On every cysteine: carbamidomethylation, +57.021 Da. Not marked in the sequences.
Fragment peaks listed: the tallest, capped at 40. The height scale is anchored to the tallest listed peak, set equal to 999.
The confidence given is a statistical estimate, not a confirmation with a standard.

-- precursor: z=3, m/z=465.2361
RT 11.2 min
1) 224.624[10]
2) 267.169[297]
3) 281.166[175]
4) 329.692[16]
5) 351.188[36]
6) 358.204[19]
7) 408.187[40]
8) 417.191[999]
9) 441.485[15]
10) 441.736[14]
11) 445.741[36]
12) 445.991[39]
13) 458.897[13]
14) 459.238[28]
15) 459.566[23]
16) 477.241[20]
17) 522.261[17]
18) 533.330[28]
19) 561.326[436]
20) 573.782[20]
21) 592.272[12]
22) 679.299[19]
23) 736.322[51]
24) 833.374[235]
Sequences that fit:
1) GRHPLPGSDSQSR	secure, 99%
Mods: none
Elemental formula: C56H92N22O20
Theoretical neutral mass: 1392.6858 Da
Intensity explained: 81%
Bonds covered: 7 of 12
Marked peaks:
mz,ion
224.624,b4++
281.166,b5++
329.692,b6++
351.188,b3+
358.204,b7++
408.187,y8-H2O++
417.191,y8++
477.241,y4+
522.261,y10++
533.330,a5+
561.326,b5+
592.272,y5+
679.299,y6+
736.322,y7+
833.374,y8+

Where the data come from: Experimental condition: run type: standard. Ion dissociation was performed by HCD. Sample: chemically synthesised peptides.